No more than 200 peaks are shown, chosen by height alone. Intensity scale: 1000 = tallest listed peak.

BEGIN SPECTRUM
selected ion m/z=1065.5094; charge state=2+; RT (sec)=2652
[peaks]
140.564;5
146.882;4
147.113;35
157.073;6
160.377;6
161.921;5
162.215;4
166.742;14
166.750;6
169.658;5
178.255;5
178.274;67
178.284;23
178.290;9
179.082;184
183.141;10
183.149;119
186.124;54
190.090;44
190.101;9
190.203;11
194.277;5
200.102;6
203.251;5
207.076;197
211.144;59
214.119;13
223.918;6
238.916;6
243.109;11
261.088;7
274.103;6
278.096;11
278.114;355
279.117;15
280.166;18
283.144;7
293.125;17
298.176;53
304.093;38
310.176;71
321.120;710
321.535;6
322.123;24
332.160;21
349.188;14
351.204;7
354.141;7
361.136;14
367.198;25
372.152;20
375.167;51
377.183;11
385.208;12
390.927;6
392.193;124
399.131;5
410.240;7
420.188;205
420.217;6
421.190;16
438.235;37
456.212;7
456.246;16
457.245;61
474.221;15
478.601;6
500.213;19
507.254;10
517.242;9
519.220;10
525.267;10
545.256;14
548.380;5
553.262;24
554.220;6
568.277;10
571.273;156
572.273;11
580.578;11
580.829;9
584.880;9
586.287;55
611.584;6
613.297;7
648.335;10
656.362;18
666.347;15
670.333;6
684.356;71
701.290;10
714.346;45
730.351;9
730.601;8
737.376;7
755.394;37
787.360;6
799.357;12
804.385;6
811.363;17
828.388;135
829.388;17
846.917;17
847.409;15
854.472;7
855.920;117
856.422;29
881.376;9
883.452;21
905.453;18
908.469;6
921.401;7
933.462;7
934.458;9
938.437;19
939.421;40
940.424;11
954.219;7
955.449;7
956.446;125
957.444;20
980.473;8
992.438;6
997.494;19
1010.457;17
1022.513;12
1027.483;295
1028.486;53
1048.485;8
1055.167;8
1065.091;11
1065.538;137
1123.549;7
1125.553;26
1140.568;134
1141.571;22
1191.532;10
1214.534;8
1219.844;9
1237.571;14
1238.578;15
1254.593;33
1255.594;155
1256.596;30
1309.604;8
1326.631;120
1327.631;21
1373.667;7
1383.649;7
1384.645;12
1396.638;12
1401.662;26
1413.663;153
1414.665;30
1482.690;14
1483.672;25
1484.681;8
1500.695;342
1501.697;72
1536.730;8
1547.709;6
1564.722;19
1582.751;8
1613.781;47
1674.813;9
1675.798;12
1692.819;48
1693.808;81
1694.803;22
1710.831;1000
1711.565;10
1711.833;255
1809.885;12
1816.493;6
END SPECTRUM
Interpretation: (+43.01)-YNVPISSADIAQNQEFYK - high, 85%
Mods: carbamylation on the N-terminus; Chemical formula: C95H140N24O32; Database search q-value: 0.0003; Precursor neutral mass: 2129.004 Da; Residues whose order the peaks leave open: none
Identified fragments:
147.113  y_1 +K
310.176  y_2 +Y
457.245  y_3 +F
586.287  y_4 +E
714.346  y_5 +Q
828.388  y_6 +N
956.446  y_7 +Q
1027.483  y_8 +A
1140.568  y_9 +I
1255.594  y_10 +D
1326.631  y_11 +A
1413.663  y_12 +S
1500.695  y_13 +S
1613.781  y_14 +I
1710.831  y_15 +P
855.920  y_15^2+
1809.885  y_16 +V
905.453  y_16^2+
207.076  b_1 +(+43.01)-Y
321.120  b_2 +N
420.188  b_3 +V
517.242  b_4 +P
804.385  b_7 +ISS
568.277  y_4-H2O
811.363  y_6-NH3
938.437  y_7-H2O
939.421  y_7-NH3
1010.457  y_8-NH3
1123.549  y_9-NH3
1238.578  y_10-NH3
1309.604  y_11-NH3
1396.638  y_12-NH3
1482.690  y_13-H2O
1483.672  y_13-NH3
1692.819  y_15-H2O
1693.808  y_15-NH3
846.917  y_15-H2O^2+
304.093  b_2-NH3
500.213  b_4-NH3
613.297  b_5-NH3
787.360  b_7-NH3
179.082  a_1
293.125  a_2
392.193  a_3
183.149  PI-CO internal
186.124  NV-CO internal
200.102  AQ internal
211.144  PI internal
214.119  NV internal
243.109  QN internal
274.103  SAD internal
280.166  PIS-H2O internal
298.176  PIS internal
354.141  NQE-H2O internal
361.136  SSAD internal
372.152  NQE internal
385.208  PISS internal
456.246  PISSA internal
519.220  NQEF internal
571.273  PISSAD internal
322.123  b_2 13C
421.190  b_3 13C
572.273  PISSAD internal 13C
829.388  y_6 13C
856.422  y_15^2+ 13C
940.424  y_7-NH3 13C
957.444  y_7 13C
1028.486  y_8 13C
1141.571  y_9 13C
1256.596  y_10 13C
1327.631  y_11 13C
1414.665  y_12 13C
1484.681  y_13-NH3 13C
1501.697  y_13 13C
1694.803  y_15-NH3 13C
1711.833  y_15 13C

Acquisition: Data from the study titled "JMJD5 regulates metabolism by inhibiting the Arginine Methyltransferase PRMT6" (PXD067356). The study's record names Homo sapiens and Mus musculus. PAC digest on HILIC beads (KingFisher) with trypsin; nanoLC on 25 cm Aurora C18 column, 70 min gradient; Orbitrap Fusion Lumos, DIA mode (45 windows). Peptides were produced with trypsin as the protease. Data were collected with HCD fragmentation on Orbitrap Fusion Lumos.